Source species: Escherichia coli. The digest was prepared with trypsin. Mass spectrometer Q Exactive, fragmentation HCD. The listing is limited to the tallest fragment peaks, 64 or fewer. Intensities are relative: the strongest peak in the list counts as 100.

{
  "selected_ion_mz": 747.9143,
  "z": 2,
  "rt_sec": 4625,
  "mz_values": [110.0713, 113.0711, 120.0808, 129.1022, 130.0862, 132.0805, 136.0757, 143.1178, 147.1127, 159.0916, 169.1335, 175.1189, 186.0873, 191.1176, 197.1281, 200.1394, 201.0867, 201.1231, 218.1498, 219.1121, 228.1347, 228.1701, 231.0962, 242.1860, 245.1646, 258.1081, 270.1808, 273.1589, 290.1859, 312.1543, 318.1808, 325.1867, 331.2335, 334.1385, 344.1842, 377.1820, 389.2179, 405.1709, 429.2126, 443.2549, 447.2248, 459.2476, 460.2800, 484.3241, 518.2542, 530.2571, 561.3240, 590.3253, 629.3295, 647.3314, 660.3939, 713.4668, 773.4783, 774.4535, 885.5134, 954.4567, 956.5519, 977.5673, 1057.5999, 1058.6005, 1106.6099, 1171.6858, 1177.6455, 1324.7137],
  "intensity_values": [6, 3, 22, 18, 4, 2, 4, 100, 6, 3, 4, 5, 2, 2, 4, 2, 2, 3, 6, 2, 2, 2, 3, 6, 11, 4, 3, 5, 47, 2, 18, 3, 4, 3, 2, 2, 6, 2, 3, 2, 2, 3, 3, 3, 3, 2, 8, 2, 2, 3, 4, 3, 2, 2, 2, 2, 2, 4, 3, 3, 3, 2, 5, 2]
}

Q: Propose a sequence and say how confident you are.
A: [Carbamidomethyl]-LFAEGFLVTEIAK, probability 90%

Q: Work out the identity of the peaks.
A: 147.1127 is y1, 218.1498 is y2, 331.2335 is y3, 460.2800 is y4, 561.3240 is y5, 660.3939 is y6, 773.4783 is y7, 977.5673 is y9, 1106.6099 is y10, 1177.6455 is y11, 1324.7137 is y12, 318.1808 is b2, 389.2179 is b3, 129.1022 is y1-H2O, 130.0862 is y1-NH3, 200.1394 is y2-H2O, 201.1231 is y2-NH3, 143.1178 is a1, 290.1859 is a2, 191.1176 is FA-CO internal, 201.0867 is AE internal, 219.1121 is FA internal, 231.0962 is TE internal, 258.1081 is AEG internal, 334.1385 is EGF internal, 344.1842 is TEI internal, 447.2248 is EGFL internal, 120.0808 is imm F

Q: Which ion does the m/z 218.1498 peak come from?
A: The peak at m/z 218.1498 is assigned to y2, which represents the last 2 residues (AK), charge 1+.

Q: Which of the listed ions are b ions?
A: b2 and b3.